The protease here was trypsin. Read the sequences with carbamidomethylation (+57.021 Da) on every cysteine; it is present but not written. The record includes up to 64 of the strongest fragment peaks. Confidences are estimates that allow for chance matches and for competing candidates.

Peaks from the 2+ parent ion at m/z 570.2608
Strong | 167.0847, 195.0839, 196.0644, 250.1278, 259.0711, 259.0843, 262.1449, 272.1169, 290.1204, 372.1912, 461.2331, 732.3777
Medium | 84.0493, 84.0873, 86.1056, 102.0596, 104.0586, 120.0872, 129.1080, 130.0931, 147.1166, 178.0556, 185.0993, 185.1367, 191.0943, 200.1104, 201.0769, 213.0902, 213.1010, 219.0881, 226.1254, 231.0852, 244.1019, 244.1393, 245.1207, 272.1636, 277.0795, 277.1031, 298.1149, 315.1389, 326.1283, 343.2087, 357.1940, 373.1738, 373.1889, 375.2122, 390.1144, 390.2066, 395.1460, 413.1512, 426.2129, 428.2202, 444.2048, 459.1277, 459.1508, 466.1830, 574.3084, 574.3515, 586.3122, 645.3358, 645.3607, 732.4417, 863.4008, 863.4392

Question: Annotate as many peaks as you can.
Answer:
b2-H2O: 259.0711
y2: 262.1449
y3-H2O: 372.1912
y3-NH3: 373.1738
b3-H2O: 390.1144
y4-NH3: 444.2048
y4: 461.2331
y5: 574.3084
y6: 645.3607
y7: 732.3777
y8: 863.4392

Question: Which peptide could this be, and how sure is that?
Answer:
  EM[+15.9949]MSAIAQDK (prob. 0.98)

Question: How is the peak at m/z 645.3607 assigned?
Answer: Identity of m/z 645.3607: y6 - the last 6 residues (AIAQDK), charge 1+.

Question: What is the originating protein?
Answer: Multifunctional fusion protein (rpoB, A0A387K3X9, Helicobacter pylori), residues 2072 to 2081; number of other genes with the same peptide: 1.

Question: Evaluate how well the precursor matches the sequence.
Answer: The m/z should be 570.2572 in theory, so the error is +6.3 ppm.